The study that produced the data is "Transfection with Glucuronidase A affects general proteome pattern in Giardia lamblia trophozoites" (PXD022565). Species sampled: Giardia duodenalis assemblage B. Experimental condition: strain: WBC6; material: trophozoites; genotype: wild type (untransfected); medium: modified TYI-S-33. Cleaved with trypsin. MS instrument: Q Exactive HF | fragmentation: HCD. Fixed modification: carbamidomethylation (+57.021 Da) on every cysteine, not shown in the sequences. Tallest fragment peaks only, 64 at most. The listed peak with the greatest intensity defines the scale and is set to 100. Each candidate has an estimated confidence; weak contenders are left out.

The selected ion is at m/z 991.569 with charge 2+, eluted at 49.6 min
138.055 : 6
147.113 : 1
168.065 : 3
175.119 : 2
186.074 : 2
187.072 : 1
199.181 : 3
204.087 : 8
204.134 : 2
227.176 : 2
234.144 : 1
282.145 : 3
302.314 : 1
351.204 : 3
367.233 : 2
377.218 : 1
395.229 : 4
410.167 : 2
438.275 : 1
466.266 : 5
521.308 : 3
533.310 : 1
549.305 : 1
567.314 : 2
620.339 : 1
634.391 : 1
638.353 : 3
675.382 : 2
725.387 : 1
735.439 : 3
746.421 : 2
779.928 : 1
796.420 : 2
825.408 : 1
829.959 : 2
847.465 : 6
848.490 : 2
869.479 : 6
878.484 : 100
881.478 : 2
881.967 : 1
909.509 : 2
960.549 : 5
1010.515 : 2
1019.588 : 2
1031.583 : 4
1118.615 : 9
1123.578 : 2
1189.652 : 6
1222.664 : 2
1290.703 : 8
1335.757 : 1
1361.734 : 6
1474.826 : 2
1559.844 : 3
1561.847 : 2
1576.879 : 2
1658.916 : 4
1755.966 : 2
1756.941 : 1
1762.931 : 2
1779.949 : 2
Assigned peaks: 175.119: y1+ +R, 675.382: y6+, 746.421: y7+ +A, 847.465: y8+ +T, 960.549: y9+ +I, 1031.583: y10+ +A, 1118.615: y11+ +S, 1189.652: y12+ +A, 1290.703: y13+ +T, 1361.734: y14+ +A, 1474.826: y15+ +L, 1561.847: y16+ +S, 1658.916: y17+ +P, 829.959: y17++, 1755.966: y18+ +P, 878.484: y18++, 227.176: b2+ +LI, 869.479: y18-H2O++, 199.181: a2+, 282.145: int(PPS), 395.229: int(IPPS), 466.266: int(PPSLA), 567.314: int(PPSLAT)
Best candidate: LIPPSLATASAITASQLATR
Probability correct: 0.99
Modifications: none
Molecular formula: C87H152N24O28
Monoisotopic mass: 1981.1208 Da
Explained intensity: 71%
Cleavages seen: 14 of 19
Measured neutral mass: 1981.123 Da
Order not fixed by the main ion series: S15-T19